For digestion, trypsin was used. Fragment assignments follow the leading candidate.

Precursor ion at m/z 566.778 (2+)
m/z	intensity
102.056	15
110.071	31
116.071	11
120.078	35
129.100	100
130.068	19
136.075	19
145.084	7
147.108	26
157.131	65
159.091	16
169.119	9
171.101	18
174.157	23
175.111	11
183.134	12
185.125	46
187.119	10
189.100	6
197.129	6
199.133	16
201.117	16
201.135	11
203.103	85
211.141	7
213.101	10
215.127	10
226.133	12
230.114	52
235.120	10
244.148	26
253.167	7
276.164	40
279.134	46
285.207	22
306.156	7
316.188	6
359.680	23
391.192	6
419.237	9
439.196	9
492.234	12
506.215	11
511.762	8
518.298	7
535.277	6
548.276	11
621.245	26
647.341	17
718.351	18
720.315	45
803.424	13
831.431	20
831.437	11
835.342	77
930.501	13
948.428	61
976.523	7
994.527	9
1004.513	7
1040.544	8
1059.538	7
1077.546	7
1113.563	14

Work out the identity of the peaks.
a2+ 157.131
y2+ 276.164
y3+ 391.192
y4+ 506.215
y5+ 621.245
y6+ 720.315
y7+ 835.342
y8+ 948.428

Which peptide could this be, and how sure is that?
  ALLDVDDDTR, 99%